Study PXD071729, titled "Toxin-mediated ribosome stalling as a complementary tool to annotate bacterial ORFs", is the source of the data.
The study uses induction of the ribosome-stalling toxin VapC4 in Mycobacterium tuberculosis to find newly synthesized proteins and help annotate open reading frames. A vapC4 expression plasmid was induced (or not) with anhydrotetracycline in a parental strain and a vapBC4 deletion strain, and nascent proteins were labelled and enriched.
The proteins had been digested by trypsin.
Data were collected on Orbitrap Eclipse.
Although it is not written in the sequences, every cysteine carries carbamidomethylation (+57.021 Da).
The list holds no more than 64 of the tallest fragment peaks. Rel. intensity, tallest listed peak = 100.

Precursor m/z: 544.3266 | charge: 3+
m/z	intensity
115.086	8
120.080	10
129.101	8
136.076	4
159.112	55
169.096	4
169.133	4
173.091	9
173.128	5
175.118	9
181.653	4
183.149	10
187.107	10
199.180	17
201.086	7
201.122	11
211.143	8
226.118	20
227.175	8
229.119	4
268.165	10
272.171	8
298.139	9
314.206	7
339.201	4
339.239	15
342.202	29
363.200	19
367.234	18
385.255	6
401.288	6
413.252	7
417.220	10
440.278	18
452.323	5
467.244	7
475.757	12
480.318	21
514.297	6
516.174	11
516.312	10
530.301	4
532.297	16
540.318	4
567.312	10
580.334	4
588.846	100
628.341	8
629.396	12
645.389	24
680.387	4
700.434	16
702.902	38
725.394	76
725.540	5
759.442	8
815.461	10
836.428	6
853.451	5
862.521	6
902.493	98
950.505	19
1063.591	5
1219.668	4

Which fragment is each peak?
175.118 = y1, 440.278 = y8++, 540.318 = y10++, 588.846 = y11++, 645.389 = y12++, 702.902 = y13++, 759.442 = y14++, 227.175 = b2, 342.202 = b3, 862.521 = y8-NH3, 580.334 = y11-NH3++, 199.180 = a2, 314.206 = a3, 226.118 = int(PGA), 298.139 = int(PAE)

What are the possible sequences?
  ILDIPAEPILRPGAR (99%)
Likely interfering peptide: SVSDALDILR (2+), giving 187.107 = b2, 401.288 = y3, 516.312 = y4, 629.396 = y5, 700.434 = y6, 815.461 = y7, 902.493 = y8